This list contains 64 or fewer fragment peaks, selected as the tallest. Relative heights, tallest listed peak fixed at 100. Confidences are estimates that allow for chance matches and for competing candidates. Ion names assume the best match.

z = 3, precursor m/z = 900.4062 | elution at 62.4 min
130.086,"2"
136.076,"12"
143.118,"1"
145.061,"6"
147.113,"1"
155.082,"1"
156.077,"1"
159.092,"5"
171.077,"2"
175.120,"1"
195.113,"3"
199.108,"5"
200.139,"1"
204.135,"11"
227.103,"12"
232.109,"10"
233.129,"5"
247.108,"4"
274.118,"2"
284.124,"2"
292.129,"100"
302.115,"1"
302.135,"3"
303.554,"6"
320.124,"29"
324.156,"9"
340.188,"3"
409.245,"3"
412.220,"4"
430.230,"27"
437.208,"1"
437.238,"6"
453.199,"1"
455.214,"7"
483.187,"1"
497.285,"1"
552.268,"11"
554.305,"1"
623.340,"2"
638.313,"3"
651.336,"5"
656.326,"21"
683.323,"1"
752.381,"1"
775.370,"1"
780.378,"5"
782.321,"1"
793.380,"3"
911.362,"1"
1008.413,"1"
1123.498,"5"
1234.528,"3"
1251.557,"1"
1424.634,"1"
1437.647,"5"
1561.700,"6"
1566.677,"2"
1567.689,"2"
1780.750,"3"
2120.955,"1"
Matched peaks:
- 130.086: y1-NH3
- 136.076: immonium Y
- 145.061: a1
- 147.113: y1
- 159.092: immonium W
- 195.113: internal-PP
- 199.108: internal-PE-CO
- 204.135: y2
- 227.103: internal-PE
- 284.124: internal-PEG
- 292.129: a2
- 302.115: b2-H2O
- 320.124: b2
- 324.156: internal-PPE
- 340.188: internal-PEI
- 412.220: y4-H2O
- 430.230: y4
- 437.238: internal-PPEI
- 453.199: y8-NH3²⁺
- 455.214: internal-PEID
- 483.187: b3
- 552.268: internal-PPEID
- 638.313: y6-H2O
- 651.336: internal-PPEIDV
- 656.326: y6
- 683.323: internal-PEIDVE
- 775.370: y7-H2O
- 793.380: y7
- 1123.498: y10
- 1234.528: y11-NH3
- 1251.557: y11
- 1437.647: y12
- 1566.677: y13
- 1567.689: y13 isotope
- 1780.750: y15
Plausible peptides:
#1 (cam)-DFYPPEIDVEWQSNEHPEPEGK, moderate
#2 D(cam)FYPPEIDVEWQSNEHPEPEGK, very weak

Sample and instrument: The sample analysed here came from Equus caballus. Sample conditions: material: dentin. Digestion of the proteins employed trypsin. Acquired on Q Exactive HF.